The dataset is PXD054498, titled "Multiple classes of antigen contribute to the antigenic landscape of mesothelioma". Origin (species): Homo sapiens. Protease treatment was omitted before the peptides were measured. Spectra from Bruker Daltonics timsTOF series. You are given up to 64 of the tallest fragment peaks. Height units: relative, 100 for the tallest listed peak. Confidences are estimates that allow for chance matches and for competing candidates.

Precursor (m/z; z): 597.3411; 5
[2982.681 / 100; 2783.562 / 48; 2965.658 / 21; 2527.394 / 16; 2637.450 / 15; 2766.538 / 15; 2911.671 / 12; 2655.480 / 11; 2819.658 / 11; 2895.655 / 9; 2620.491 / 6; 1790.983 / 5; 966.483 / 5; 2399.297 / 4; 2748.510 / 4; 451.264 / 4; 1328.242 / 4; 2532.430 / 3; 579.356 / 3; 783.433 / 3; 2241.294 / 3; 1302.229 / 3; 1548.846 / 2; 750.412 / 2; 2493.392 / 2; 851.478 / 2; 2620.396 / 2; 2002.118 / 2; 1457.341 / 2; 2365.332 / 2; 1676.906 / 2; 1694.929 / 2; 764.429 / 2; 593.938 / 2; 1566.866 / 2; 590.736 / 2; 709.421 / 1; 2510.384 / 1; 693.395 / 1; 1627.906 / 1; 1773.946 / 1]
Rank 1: AKKQKQNRPIPQWIRMKTGNKIRY [0.99]
Modified residues: none
Elemental formula: C133H224N44O32S
Theoretical neutral mass: 2981.6974 Da
Neutral mass: 2981.669 Da
Order not shown by the fragments: Q6-I10, P11-Q12, W13-K17, I22-Y24
Matched peaks:
| m/z | ion |
|---|---|
| 451.264 | y3 |
| 579.356 | y4 |
| 693.395 | y5 |
| 750.412 | y6 |
| 851.478 | y7 |
| 783.433 | y12²⁺ |
| 1790.983 | y14 |
| 2399.297 | y19 |
| 2527.394 | y20 |
| 2655.480 | y21 |
| 1328.242 | y21²⁺ |
| 2783.562 | y22 |
| 2911.671 | y23 |
| 709.421 | b12²⁺ |
| 2532.430 | b21 |
| 1548.846 | y12-NH3 |
| 1676.906 | y13-NH3 |
| 1773.946 | y14-NH3 |
| 2510.384 | y20-NH3 |
| 2637.450 | y21-H2O |
| 2766.538 | y22-NH3 |
| 593.938 | precursor-NH3⁵⁺ |
| 2982.681 | precursor |